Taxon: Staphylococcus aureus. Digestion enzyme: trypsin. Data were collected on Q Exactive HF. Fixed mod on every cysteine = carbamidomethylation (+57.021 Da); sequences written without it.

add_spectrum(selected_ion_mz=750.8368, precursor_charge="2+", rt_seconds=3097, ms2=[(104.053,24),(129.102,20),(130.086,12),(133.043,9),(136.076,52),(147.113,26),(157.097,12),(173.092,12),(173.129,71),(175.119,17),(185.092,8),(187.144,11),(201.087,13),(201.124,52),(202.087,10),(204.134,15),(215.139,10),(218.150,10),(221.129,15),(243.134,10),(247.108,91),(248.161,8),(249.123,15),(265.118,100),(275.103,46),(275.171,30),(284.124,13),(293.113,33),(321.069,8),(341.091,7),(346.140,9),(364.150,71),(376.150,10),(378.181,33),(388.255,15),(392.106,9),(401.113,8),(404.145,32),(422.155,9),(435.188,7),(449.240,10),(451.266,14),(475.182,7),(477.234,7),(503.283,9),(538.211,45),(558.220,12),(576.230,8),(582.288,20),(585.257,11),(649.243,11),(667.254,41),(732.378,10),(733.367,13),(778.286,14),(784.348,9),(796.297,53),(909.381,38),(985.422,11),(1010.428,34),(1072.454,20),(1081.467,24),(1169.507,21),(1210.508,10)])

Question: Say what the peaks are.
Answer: 173.129 (a2), 201.124 (b2), 136.076 (immonium Y), 147.113 (y1), 104.053 (immonium M), 1169.507 (y11), 129.102 (y1-18), 1072.454 (y10), 582.288 (y5), 130.086 (y1-17), 985.422 (y9), 585.257 (y11(2+)), 784.348 (y7), 248.161 (y2)

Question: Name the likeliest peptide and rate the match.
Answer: SLMPSSNSDGNYTK (prob. 99%)

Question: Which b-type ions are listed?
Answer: b2.

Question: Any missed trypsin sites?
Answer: No site was missed.

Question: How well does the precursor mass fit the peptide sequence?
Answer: Computed m/z 750.8354, giving +1.9 ppm error.

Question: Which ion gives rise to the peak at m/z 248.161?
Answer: The ion y2 accounts for m/z 248.161: the last 2 residues (TK), charge 1+.